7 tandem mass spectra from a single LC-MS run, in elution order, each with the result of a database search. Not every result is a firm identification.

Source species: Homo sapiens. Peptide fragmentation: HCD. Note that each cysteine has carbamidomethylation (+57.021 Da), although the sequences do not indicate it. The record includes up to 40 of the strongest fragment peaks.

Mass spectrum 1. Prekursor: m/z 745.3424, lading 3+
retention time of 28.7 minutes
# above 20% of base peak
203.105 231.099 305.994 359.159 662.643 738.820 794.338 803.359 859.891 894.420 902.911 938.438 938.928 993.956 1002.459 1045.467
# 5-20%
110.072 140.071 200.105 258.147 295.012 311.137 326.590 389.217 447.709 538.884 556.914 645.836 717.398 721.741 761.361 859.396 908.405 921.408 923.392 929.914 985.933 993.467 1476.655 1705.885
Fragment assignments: 203.105 a2; 993.956 y17-NH3^2; 231.099 b2; 938.438 y16^2; 902.911 y15^2; 738.820 y12^2; 794.338 y13-NH3^2; 359.159 b3; 1002.459 y17^2; 1045.467 y8; 908.405 y7; 929.914 y16-NH3^2; 200.105 internal QA; 859.396 y14^2; 993.467 y17-H2O^2; 110.072 imm H; 923.392 b16^2; 1476.655 y12; 389.217 y3; 258.147 y2-NH3
Leading candidate: TEQASLQSENTHFENENQK
Certainty: probable, 90%
Not ruled out: none close
Modified residues: none; Elemental formula: C91H140N28O38; Calculated mass: 2232.9883 Da; Species: Homo sapiens; Observed mass: 2233.005 Da; Order not shown by the fragments: T1-E2, L6-Q7, S8-T11, F13-E16, N17-K19

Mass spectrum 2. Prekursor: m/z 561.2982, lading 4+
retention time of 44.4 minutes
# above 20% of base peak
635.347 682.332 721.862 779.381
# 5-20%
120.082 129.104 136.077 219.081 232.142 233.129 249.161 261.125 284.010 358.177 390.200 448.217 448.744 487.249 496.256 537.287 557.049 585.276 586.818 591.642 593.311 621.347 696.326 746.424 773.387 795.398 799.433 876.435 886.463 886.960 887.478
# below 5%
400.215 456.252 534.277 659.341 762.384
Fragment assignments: 635.347 b11^2; 682.332 y6; 779.381 y7; 120.082 imm F; 886.960 y16^2 iso1; 261.125 internal PY; 585.276 y5; 876.435 y8; 487.249 y9^2; 233.129 internal PY-CO; 886.463 y16^2; 448.217 y4; 136.077 imm Y; 232.142 y2; 557.049 precursor-NH3^4; 390.200 y7^2; 358.177 b3
Leading candidate: PPYLPPRPGFFPPPPHSEGR
Certainty: probable, 90%
Not ruled out: none close
Modified residues: none; Elemental formula: C108H152N28O25; Calculated mass: 2241.1483 Da; Species: Homo sapiens; Observed mass: 2241.164 Da; Order not shown by the fragments: P1-Y3, P5-F11, S17-E18, G19-R20

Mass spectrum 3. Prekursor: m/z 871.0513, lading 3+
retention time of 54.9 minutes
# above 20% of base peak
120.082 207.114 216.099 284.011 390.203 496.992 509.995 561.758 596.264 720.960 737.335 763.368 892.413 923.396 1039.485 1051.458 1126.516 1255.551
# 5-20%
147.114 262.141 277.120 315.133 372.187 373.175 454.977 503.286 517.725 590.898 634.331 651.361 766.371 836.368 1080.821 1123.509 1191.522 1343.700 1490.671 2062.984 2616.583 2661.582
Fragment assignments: 1126.516 y9; 923.396 b9; 892.413 y7; 737.335 b7; 120.082 imm F; 1039.485 y8; 596.264 b12-H2O^2; 763.368 y6; 1255.551 y10; 216.099 b2; 1051.458 b10; 561.758 b11^2; 390.203 y3; 1191.522 b12-H2O; 634.331 y5; 836.368 y14-NH3^2; 503.286 y4; 262.141 y2; 277.120 internal FE; 373.175 y3-NH3; 517.725 b10-NH3^2; 315.133 internal QGE; 147.114 y1; 372.187 y3-H2O
Leading candidate: SQANHAQGEQASFESFEEMLQDK
Certainty: probable, 90%
Not ruled out: none close
Modified residues: none; Elemental formula: C109H163N31O42S; Calculated mass: 2610.1293 Da; Species: Homo sapiens; Observed mass: 2610.132 Da; Order not shown by the fragments: S1-Q2, A3-Q7, G8-E9, S12-F13

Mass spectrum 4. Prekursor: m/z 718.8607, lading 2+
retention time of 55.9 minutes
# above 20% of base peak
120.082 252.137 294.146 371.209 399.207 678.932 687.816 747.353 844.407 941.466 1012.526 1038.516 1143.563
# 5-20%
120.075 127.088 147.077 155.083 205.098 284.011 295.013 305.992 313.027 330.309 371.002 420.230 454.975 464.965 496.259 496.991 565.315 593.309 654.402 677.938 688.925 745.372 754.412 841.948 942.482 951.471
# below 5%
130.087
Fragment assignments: 120.082 imm F; 1012.526 b11; 1143.563 b12; 844.407 y9; 747.353 y8; 399.207 b4; 1038.516 y11; 371.209 a4; 294.146 y3; 252.137 b3; 941.466 y10; 205.098 internal FG; 593.309 b6; 496.259 b5; 565.315 a6; 155.083 b2; 147.077 y2; 420.230 internal PPPGA; 127.088 a2
Leading candidate: GPPFPPPPPGAMFGA
Certainty: secure, 99%
Not ruled out: none close
Modified residues: none; Elemental formula: C70H97N15O16S; Calculated mass: 1435.6958 Da; Species: Homo sapiens; Observed mass: 1435.707 Da; Order not shown by the fragments: G1-P2, P8-A11, G14-A15

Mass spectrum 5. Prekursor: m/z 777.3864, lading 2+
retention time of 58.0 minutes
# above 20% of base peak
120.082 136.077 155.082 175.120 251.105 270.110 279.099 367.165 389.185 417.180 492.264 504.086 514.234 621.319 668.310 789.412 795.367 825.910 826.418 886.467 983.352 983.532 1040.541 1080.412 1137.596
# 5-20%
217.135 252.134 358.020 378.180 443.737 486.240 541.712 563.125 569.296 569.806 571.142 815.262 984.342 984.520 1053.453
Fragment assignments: 1137.596 y11; 120.082 imm F; 668.310 b7; 270.110 b3; 886.467 y8; 389.185 a4; 492.264 y9^2; 417.180 b4; 1040.541 y10; 514.234 b5; 789.412 y7; 155.082 b2; 621.319 y5; 175.120 y1; 443.737 y8^2; 486.240 a5; 569.296 y11^2; 252.134 internal PGP
Leading candidate: PGDFPGPPPAPFAMR
Certainty: secure, 99%
Not ruled out: none close
Modified residues: none; Elemental formula: C73H104N18O18S; Calculated mass: 1552.7497 Da; Species: Homo sapiens; Observed mass: 1552.758 Da; Order not shown by the fragments: P1-G2, P9-A10, P11-M14

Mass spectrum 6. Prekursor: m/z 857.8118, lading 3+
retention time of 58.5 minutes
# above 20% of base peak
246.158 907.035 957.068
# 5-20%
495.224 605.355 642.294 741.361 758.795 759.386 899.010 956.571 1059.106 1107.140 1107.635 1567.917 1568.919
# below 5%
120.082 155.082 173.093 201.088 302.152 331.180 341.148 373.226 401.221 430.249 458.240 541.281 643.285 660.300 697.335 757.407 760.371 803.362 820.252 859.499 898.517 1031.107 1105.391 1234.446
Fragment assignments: 907.035 y17^2; 246.158 y2; 957.068 y18^2 iso1; 956.571 y18^2; 495.224 b6-H2O; 741.361 b8-H2O; 1107.635 y21^2 iso1; 642.294 b7-H2O; 899.010 y17-NH3^2 iso1; 1107.140 y21^2; 302.152 internal PGF; 898.517 y17-NH3^2; 401.221 internal PGFV; 120.082 imm F; 201.088 b2; 341.148 b4-H2O; 660.300 b7; 173.093 a2; 155.082 internal GP
Leading candidate: EATGPGFVPPPLAPIRGPLFPVDAR
Certainty: uncertain, 60%
Not ruled out: none close
Observed mass: 2570.414 Da

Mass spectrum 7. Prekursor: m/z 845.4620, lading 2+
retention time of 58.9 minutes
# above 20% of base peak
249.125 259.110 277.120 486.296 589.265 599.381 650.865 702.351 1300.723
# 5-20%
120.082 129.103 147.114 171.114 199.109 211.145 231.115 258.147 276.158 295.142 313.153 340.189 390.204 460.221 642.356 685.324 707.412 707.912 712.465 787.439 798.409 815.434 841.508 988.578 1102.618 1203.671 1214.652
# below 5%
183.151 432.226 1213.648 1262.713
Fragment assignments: 277.120 b2; 486.296 y4; 1300.723 y11; 249.125 a2; 650.865 y11^2; 259.110 b2-H2O; 599.381 y5; 702.351 b6; 589.265 internal PTNFE; 1102.618 y9; 712.465 y6; 841.508 y7; 988.578 y8; 1203.671 y10; 313.153 internal PTN; 199.109 internal PT; 171.114 internal PT-CO; 295.142 internal PTN-H2O; 120.082 imm F; 276.158 y2; 460.221 internal PTNF; 258.147 y2-H2O; 707.912 y12^2 iso1; 340.189 internal PLE; 685.324 b6-NH3; 390.204 b3; 147.114 y1; 642.356 y11-NH3^2; 129.103 y1-H2O; 707.412 y12^2; 211.145 internal IP; 183.151 internal IP-CO
Leading candidate: EFIPTNFEILPLEK
Certainty: secure, 99%
Not ruled out: none close
Modified residues: none; Elemental formula: C81H124N16O23; Calculated mass: 1688.9025 Da; Species: Homo sapiens; Observed mass: 1688.909 Da; Order not shown by the fragments: E1-F2, P11-L12